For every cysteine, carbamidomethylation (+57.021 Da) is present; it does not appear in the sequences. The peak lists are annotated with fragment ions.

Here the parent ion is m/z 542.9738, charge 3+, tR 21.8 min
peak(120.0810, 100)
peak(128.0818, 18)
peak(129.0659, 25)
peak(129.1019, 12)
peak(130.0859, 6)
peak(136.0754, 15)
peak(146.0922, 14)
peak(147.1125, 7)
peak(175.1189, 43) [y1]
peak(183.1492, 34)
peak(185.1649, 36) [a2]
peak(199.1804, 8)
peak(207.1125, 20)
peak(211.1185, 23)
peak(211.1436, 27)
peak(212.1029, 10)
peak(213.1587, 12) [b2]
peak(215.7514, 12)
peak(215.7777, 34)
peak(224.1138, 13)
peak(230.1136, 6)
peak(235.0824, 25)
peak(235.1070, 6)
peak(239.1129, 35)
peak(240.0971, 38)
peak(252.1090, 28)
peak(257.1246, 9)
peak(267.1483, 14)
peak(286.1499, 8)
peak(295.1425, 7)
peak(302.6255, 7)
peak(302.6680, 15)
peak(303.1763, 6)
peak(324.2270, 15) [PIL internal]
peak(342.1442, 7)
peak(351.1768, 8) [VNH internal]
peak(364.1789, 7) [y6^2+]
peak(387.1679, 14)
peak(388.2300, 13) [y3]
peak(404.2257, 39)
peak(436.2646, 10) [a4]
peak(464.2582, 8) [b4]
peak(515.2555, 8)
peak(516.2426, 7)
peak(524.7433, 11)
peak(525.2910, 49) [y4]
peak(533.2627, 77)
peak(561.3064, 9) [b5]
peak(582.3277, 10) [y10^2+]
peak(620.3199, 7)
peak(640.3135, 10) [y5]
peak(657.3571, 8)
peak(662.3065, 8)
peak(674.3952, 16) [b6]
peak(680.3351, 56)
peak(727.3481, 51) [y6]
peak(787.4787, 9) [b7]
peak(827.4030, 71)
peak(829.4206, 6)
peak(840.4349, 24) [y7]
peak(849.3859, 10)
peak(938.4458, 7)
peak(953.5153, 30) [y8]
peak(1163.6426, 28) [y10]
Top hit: IVNHPILISDHNVR
Estimated confidence: secure, 99%
Mods: none
Calculated mass: 1625.9002 Da
Error: -0.4 ppm
Bonds covered: 10 of 13
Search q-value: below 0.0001
Protein match: Sorting nexin 2 (EmuJ_000828200, A0A068Y7D1)
Protein's organism: Echinococcus multilocularis
Order taken from the database: I1-V2, N3-H4, N12-V13

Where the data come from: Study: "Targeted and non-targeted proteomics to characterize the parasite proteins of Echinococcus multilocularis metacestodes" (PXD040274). This one is from Echinococcus multilocularis. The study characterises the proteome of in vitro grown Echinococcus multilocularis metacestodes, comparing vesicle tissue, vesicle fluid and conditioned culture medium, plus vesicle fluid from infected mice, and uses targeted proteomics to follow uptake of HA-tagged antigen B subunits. Vesicle tissue lysed in 8 M urea, reduced, alkylated, short SDS-PAGE, lane cut into five slices, in-gel trypsin digestion; nanoLC C18 40-min gradient on Q Exactive, data-dependent top-10 label-free acquisition. Sample conditions: material: metacestode vesicle tissue; method: nanoLC C18, Q Exactive, data-dependent label-free. Digest: trypsin. Ion dissociation was performed by HCD.